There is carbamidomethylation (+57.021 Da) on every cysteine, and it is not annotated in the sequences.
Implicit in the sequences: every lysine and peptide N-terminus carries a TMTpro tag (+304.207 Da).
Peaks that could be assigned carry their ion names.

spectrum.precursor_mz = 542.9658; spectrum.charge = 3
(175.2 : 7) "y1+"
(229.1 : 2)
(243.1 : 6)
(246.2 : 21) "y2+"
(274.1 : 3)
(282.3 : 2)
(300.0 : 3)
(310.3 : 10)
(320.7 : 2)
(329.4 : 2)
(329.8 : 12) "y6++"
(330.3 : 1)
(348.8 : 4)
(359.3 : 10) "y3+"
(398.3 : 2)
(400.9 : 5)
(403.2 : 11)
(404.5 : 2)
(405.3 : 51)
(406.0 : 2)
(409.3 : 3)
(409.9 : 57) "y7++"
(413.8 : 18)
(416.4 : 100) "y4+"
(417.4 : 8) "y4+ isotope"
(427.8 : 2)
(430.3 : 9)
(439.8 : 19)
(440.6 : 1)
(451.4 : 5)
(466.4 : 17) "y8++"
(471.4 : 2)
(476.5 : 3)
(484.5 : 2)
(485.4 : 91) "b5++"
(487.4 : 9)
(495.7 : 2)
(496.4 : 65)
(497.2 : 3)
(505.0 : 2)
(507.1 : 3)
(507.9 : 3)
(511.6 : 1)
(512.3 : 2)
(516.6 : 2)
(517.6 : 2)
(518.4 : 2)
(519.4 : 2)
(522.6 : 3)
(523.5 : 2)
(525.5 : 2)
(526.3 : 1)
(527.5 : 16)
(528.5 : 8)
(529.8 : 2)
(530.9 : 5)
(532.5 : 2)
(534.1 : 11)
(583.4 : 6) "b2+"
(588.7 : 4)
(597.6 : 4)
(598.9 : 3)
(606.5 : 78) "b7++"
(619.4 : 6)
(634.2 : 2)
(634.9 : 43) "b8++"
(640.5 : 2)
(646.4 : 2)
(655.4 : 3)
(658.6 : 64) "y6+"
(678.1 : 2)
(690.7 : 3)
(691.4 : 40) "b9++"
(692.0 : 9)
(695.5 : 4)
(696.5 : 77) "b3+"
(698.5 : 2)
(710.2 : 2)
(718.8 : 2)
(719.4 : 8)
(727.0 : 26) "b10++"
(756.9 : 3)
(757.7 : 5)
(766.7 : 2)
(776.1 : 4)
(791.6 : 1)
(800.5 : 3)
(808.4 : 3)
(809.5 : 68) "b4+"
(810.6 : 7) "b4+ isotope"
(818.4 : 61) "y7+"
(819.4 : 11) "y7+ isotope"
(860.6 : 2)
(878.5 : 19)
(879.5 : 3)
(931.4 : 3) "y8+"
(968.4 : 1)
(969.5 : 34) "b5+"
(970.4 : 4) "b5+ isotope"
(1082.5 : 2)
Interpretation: YDLLCLEGLAR 99%
Modified residues: only the fixed ones; Share of listed intensity explained: 67%; Backbone bonds with an ion: 8 of 10; Source protein: Phenylalanine--tRNA ligase beta subunit (Farsb, Q9WUA2); Protein positions: 72-82; Organism: Mus musculus; Precursor neutral mass: 1625.876 Da; Order not shown by the fragments: Y1-D2, L6-E7

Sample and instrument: The specimen is from Mus musculus. The sample: material: retina; mixed conditions: nine mouse strains at 4, 12 and 18 months, both sexes, plus pooled carrier channel. The peptides result from digestion with trypsin. Spectra were recorded on Orbitrap Eclipse using CID fragmentation. MS2 resolution: low (0.5 m/z tolerance).